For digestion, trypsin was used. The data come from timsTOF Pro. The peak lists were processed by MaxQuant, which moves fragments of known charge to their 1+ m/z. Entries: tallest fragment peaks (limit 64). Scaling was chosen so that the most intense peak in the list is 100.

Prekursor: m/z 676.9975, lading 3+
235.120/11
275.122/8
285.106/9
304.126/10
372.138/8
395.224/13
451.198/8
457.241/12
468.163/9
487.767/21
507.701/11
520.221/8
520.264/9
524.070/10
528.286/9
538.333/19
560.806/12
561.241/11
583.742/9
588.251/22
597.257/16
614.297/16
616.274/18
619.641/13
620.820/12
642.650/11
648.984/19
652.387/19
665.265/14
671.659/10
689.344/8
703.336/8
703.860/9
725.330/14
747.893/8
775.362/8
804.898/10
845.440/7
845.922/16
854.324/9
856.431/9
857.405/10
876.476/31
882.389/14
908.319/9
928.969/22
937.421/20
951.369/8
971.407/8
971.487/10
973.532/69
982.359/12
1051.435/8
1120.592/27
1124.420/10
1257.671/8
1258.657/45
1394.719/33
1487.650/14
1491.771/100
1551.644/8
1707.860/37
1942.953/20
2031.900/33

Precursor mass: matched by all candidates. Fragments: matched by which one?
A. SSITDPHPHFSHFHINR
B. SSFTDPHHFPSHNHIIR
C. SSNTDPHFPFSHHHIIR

B, sequence SSFTDPHHFPSHNHIIR. b and y ions matched to peaks: 1 for A, 11 for B and 1 for C.

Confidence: almost certain, 99%
Fragment ions: b3-H2O 304.126, y6++ 395.224, y9++ 560.806, y10-NH3++ 620.820, y5 652.387, y11-NH3++ 689.344, int(PHHFPS) 703.336, y14-NH3++ 845.922, y7 876.476, y16++ 971.487, y8 973.532, y9 1120.592, y10 1257.671, y11 1394.719, y12 1491.771, y14 1707.860